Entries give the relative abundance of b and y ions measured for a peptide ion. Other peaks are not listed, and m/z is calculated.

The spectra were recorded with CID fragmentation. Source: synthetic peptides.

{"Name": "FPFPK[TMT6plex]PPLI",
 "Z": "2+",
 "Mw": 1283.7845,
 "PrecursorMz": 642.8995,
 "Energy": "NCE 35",
 "mz": [245.186, 342.239, 392.197, 398.778, 423.757, 439.292, 447.305, 472.284, 489.250, 520.839, 569.365, 577.352, 796.549, 846.508, 893.602, 943.560, 1040.613],
 "intensity": [15, 5, 20, 2, 3, 60, 20, 3, 3, 89, 20, 41, 9, 43, 100, 1, 22],
 "ion": ["y2+", "y3+", "b3+", "y5++", "b5++", "y4+", "y6++", "b6++", "b4+", "y7++", "y8++", "b8++", "y5+", "b5+", "y6+", "b6+", "b7+"]}

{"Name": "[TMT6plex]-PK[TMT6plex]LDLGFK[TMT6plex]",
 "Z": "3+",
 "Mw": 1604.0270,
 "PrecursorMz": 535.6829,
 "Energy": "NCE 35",
 "mz": [342.744, 376.276, 399.286, 456.800, 513.342, 523.344, 541.852, 580.366, 615.387, 639.913, 693.450, 808.477, 912.592, 921.561],
 "intensity": [4, 4, 4, 100, 9, 3, 1, 9, 3, 2, 35, 3, 2, 1],
 "ion": ["b2++", "y1+", "b3++", "b4++", "b5++", "y2+", "b6++", "y3+", "b7++", "y7++", "y4+", "y5+", "b4+", "y6+"]}

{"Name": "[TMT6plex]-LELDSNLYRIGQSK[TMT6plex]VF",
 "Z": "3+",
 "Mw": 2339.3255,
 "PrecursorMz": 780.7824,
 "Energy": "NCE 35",
 "mz": [343.254, 472.297, 582.359, 585.381, 622.413, 663.890, 667.369, 700.408, 709.445, 720.432, 723.911, 752.422, 787.440, 816.451, 820.970, 837.503, 859.967, 878.483, 894.525, 901.483, 935.025, 999.547, 1007.609, 1014.567, 1038.596, 1088.130, 1163.710, 1177.630],
 "intensity": [8, 15, 3, 8, 6, 3, 16, 70, 11, 8, 4, 7, 3, 3, 100, 4, 4, 13, 20, 16, 34, 34, 16, 15, 1, 1, 1, 4],
 "ion": ["b1+", "b2+", "y8++", "b3+", "y3+", "y9++", "b9++", "b4+", "y4+", "y10++", "b10++", "b11++", "b5+", "b12++", "y12++", "y5+", "b13++", "y13++", "y6+", "b6+", "y14++", "y15++", "y7+", "b7+", "b14++", "b15++", "y8+", "b8+"]}

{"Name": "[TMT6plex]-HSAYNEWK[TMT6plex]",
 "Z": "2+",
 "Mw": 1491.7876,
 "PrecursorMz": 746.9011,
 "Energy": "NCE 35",
 "mz": [367.229, 376.276, 403.224, 454.261, 466.227, 525.298, 559.267, 562.355, 563.790, 688.362, 691.398, 802.405, 805.441, 931.447, 968.504, 1039.541, 1117.526, 1126.573],
 "intensity": [36, 42, 1, 26, 2, 26, 2, 82, 17, 33, 22, 25, 41, 59, 50, 43, 19, 100],
 "ion": ["b1+", "y1+", "y4++", "b2+", "b6++", "b3+", "b7++", "y2+", "y7++", "b4+", "y3+", "b5+", "y4+", "b6+", "y5+", "y6+", "b7+", "y7+"]}

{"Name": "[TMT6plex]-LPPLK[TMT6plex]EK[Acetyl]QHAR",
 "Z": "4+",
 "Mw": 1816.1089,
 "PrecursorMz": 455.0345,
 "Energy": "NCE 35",
 "mz": [175.119, 192.111, 246.156, 256.140, 341.193, 343.254, 383.215, 389.898, 405.714, 427.593, 436.288, 440.307, 459.944, 478.974, 492.295, 504.355, 511.274, 524.661, 537.360, 548.340, 568.876, 584.343, 640.885, 650.444, 653.929, 681.379, 689.412, 717.958, 737.938, 810.422],
 "intensity": [11, 7, 17, 2, 34, 100, 65, 5, 11, 1, 5, 27, 4, 1, 73, 75, 70, 23, 6, 8, 69, 90, 22, 5, 35, 17, 7, 23, 6, 15],
 "ion": ["y1+", "y3++", "y2+", "y4++", "y5++", "b1+", "y3+", "y7+++", "y6++", "y8+++", "b7+++", "b2+", "y9+++", "b8+++", "y10+++", "b5++", "y4+", "b9+++", "b3+", "b10+++", "b6++", "y7++", "y8++", "b4+", "b7++", "y5+", "y9++", "b8++", "y10++", "y6+"]}

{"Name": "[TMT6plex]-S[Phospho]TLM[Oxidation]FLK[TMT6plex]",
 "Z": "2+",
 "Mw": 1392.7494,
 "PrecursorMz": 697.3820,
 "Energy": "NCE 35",
 "mz": [376.276, 397.169, 489.360, 498.216, 499.301, 611.300, 636.428, 758.336, 783.464, 896.548, 905.404, 997.595, 1018.488],
 "intensity": [100, 31, 43, 8, 7, 22, 66, 22, 37, 30, 21, 56, 37],
 "ion": ["y1+", "b1+", "y2+", "b2+", "y6++", "b3+", "y3+", "b4+", "y4+", "y5+", "b5+", "y6+", "b6+"]}

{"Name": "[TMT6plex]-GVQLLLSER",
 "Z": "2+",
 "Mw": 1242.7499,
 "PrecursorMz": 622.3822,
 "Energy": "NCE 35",
 "mz": [175.119, 252.642, 287.192, 304.162, 386.260, 391.194, 479.290, 504.278, 514.319, 617.362, 627.403, 730.446, 740.487, 853.571, 858.504, 940.603, 957.573, 1069.646],
 "intensity": [3, 3, 25, 6, 31, 17, 3, 19, 64, 14, 53, 23, 94, 100, 40, 29, 17, 54],
 "ion": ["y1+", "y4++", "b1+", "y2+", "b2+", "y3+", "y8++", "y4+", "b3+", "y5+", "b4+", "y6+", "b5+", "b6+", "y7+", "b7+", "y8+", "b8+"]}

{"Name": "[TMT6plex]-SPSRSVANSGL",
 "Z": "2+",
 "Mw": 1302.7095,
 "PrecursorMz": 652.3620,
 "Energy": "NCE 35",
 "mz": [276.155, 317.202, 372.714, 390.198, 414.255, 422.248, 457.766, 461.235, 494.265, 501.287, 514.788, 558.304, 560.304, 586.815, 657.388, 744.420, 803.437, 843.489, 890.469, 914.526, 987.522, 1028.569, 1115.601, 1172.622],
 "intensity": [4, 38, 13, 3, 1, 7, 13, 3, 1, 8, 48, 40, 3, 82, 2, 3, 4, 7, 4, 11, 100, 7, 1, 2],
 "ion": ["y3+", "b1+", "b5++", "y4+", "b2+", "b6++", "b7++", "y5+", "y10++", "b3+", "b8++", "b9++", "y6+", "b10++", "b4+", "b5+", "y8+", "b6+", "y9+", "b7+", "y10+", "b8+", "b9+", "b10+"]}

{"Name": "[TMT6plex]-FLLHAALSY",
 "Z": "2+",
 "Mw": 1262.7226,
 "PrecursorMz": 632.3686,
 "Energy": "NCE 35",
 "mz": [269.113, 370.736, 406.255, 441.774, 490.323, 498.316, 524.271, 541.832, 603.407, 661.330, 740.466, 811.503, 882.540, 995.624],
 "intensity": [2, 18, 37, 100, 2, 49, 2, 36, 8, 2, 8, 7, 6, 1],
 "ion": ["y2+", "b4++", "b5++", "b6++", "b2+", "b7++", "y5+", "b8++", "b3+", "y6+", "b4+", "b5+", "b6+", "b7+"]}